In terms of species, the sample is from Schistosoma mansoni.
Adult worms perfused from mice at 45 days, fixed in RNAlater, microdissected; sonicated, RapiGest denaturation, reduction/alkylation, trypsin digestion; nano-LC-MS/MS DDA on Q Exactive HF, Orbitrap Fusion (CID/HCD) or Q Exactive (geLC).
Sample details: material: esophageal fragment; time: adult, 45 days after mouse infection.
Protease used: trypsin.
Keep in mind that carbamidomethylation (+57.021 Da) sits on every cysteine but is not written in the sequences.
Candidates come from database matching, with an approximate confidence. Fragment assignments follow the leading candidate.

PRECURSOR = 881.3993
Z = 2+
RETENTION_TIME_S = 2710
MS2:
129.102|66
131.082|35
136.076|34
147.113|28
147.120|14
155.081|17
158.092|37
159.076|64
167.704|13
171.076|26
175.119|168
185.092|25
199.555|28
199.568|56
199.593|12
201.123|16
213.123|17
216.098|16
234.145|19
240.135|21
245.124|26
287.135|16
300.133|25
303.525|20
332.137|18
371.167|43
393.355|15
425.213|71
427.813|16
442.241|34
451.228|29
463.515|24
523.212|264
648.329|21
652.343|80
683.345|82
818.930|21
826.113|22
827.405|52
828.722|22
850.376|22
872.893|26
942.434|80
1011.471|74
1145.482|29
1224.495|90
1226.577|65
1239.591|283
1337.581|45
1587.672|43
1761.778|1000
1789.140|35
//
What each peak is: 1761.778 [precursor] | 1239.591 [y10] | 523.212 [b6] | 175.119 [y1] | 1224.495 [b12] | 652.343 [y5] | 1011.471 [y8] | 425.213 [y3] | 159.076 [b2] | 1337.581 [b13] | 1587.672 [b15] | 158.092 [y1-NH3] | 131.082 [a2] | 136.076 [imm. Y] | 245.124 [y2-NH3] | 872.893 [precursor-NH3(2+)] | 287.135 [b4]
Leading candidate: SAAGVDVEETENLYSR, carrying a sodium ion in place of a proton (+21.982 Da) at an undetermined site
Match probability: 0.90